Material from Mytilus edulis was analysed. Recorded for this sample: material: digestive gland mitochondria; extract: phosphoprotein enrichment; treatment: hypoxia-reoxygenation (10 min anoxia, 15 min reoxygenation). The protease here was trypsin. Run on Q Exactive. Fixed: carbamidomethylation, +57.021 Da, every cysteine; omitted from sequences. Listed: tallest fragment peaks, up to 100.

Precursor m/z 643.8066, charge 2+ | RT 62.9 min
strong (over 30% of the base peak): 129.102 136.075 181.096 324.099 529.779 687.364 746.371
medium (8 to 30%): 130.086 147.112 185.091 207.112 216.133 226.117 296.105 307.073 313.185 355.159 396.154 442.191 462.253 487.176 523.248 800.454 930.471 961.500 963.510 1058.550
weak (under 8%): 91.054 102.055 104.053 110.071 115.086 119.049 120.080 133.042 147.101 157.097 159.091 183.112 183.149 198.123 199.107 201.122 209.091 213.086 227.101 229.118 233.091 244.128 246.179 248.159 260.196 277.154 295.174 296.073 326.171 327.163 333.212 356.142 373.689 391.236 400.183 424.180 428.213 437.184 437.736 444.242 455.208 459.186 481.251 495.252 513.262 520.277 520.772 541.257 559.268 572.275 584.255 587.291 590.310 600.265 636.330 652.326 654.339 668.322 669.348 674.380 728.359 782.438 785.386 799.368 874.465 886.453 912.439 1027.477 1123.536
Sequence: YCYLPQESVK (high, 99%)
Modified residues: only the fixed ones
Chemical formula: C58H87N13O18S
Error: -2.0 ppm
Share of listed intensity explained: 49%
Backbone bonds with an ion: 9 of 9
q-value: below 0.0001
Protein: HLCS (MEDL_61781, A0A8S3V5V8)
Protein positions: 372-381
Peak annotations:
102.055: E immonium
129.102: y1-18
130.086: y1-17
133.042: C(cam) immonium
136.075: Y immonium
147.112: y1
246.179: y2
296.105: a2
324.099: b2
333.212: y3
355.159: int. PQE
437.184: int. CYL
442.191: int. PQES
444.242: y4-18
462.253: y4
541.257: int. PQESV
590.310: y5
669.348: y6-18
687.364: y6
782.438: y7-18
800.454: y7
963.510: y8
1123.536: y9
Looks chimeric with: LDPSKPEEMIK, charge 2, m/z 643.83; its peaks: b2 229.118, y2 260.196, b3 326.171, y3 391.236, y4 520.277, y6 746.371, y7 874.465, y8 961.500, b9 1027.477, y9 1058.550